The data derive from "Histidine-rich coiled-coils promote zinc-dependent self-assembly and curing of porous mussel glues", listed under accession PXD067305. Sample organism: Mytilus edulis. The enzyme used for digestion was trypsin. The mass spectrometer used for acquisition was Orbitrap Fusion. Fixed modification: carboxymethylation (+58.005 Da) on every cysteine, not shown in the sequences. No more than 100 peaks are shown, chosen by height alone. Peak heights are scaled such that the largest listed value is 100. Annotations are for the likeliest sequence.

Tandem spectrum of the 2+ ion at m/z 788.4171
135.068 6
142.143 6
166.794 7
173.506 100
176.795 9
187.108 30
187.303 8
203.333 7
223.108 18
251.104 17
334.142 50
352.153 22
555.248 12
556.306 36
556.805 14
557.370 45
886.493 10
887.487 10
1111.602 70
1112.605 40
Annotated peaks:
557.370 → y5
886.493 → y8
1111.602 → y10
556.306 → y10^2
251.104 → b2
352.153 → b3
334.142 → b3-18
223.108 → a2
555.248 → PQDVD internal
556.805 → y10^2 iso1
1112.605 → y10 iso1
Proposed sequence: SYTLPQDVDPLSLK (90%)
Mods: none
Monoisotopic mass: 1574.8192 Da
Error: +0.3 ppm
Matched intensity: 64%
Bonds covered: 5 of 13
Source protein: SHSP domain-containing protein (MEDL_53683, A0A8S3UD50)
Observed mass: 1574.820 Da